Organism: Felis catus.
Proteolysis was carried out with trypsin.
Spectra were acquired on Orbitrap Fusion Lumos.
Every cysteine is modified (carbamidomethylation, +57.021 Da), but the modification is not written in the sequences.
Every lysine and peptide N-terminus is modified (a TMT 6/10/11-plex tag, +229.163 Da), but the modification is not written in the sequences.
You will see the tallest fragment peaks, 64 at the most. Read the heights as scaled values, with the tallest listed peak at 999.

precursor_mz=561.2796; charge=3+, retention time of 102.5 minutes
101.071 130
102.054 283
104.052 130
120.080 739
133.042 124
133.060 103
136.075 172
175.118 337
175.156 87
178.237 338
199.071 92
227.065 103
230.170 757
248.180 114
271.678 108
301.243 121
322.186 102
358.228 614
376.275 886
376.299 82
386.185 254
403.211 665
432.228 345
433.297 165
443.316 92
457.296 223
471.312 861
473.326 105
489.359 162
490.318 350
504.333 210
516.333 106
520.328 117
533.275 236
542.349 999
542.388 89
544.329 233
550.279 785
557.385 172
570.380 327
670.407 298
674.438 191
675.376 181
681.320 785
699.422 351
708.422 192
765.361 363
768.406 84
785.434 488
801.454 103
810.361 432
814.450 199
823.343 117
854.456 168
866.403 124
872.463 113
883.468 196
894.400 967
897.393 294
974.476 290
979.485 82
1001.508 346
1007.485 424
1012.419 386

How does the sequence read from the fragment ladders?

The precursor is at m/z 561.2796, its charge is 3+, and its neutral mass is 1680.817 Da.

We read the y series from the C-terminus, starting from water plus a proton (19.018):
y1 175.118: +156.100 = R
y3 403.211: +228.093 = a gap consistent with D + L/I, or E + V, or M + P, or N + N
y4 550.279: +147.068 = F
y5 681.320: +131.041 = M
y6 810.361: +129.041 = E
y7 897.393: +87.032 = S
y8 1012.419: +115.026 = D
End of the y ladder to MH+: 669.41 = a stretch that the mass alone does not identify

From the N-terminus, the b series, with one proton (1.007) as its origin:
b1 358.228: +357.221 = Q with the terminal +229.16
b2 471.312: +113.084 = L/I
b3 542.349: +71.037 = A
b4 670.407: +128.058 = Q
b5 785.434: +115.027 = D
b6 872.463: +87.029 = S
b7 1001.508: +129.045 = E

These steps get as far as QLAQDSEMF[228.093 Da]R, leaving the gaps open. Read L as L or I.

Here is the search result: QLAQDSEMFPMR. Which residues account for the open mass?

228.093 = PM (calculated 228.093)
The peptide's calculated mass is 1680.817 Da.

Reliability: 99%
Fragment annotation: 175.12 y1 +R, 403.21 y3 +PM, 550.28 y4 +F, 681.32 y5 +M, 810.36 y6 +E, 897.39 y7 +S, 1012.42 y8 +D, 358.23 b1 +Q, 471.31 b2 +L, 542.35 b3 +A, 670.41 b4 +Q, 785.43 b5 +D, 872.46 b6 +S, 1001.51 b7 +E, 386.19 y3-NH3, 768.41 b5-NH3, 854.46 b6-H2O, 443.32 a2, 101.07 imm Q, 102.05 imm E, 104.05 imm M, 120.08 imm F, 230.17 tag ion